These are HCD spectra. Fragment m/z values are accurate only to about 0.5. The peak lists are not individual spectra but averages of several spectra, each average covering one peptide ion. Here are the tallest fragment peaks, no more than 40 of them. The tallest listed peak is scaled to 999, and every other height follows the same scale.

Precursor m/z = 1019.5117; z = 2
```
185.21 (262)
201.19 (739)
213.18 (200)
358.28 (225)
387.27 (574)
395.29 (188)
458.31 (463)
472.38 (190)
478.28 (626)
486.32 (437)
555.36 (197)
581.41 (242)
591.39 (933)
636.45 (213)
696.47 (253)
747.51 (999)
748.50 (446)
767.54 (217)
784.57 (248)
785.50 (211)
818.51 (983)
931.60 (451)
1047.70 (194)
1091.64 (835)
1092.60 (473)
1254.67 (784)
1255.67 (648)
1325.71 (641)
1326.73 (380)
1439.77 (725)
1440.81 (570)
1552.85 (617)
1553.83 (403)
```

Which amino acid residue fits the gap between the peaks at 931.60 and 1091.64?
With a residue mass of 160.03, cysteine (C) with carbamidomethylation matches the gap of 160.04.

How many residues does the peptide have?
19 residues long.

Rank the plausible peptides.
1. SLEGVLNAYC[Carbamidomethyl]IAGVIDESK, almost certain, 99%

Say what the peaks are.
[(478.28, "y4"), (591.39, "y5"), (747.51, "y7"), (818.51, "y8"), (931.60, "y9"), (1091.64, "y10"), (1254.67, "y11"), (1325.71, "y12"), (1439.77, "y13"), (1552.85, "y14"), (201.19, "b2"), (387.27, "b4"), (486.32, "b5"), (784.57, "b8"), (581.41, "b6-H2O"), (696.47, "b7-NH3"), (767.54, "b8-NH3"), (458.31, "a5"), (748.50, "y7 M+1"), (1092.60, "y10 M+1"), (1255.67, "y11 M+1"), (1326.73, "y12 M+1"), (1440.81, "y13 M+1"), (1553.83, "y14 M+1")]

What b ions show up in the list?
b2, b4, b5 and b8.

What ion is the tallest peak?
At m/z 747.51 the ion is y7, which denotes the last 7 residues (GVIDESK), charge 1+.

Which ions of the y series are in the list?
y4, y5, y7, y8, y9, y10, y11, y12, y13 and y14.

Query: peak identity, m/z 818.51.
The peak at m/z 818.51 is assigned to y8, which represents the last 8 residues (AGVIDESK), charge 1+.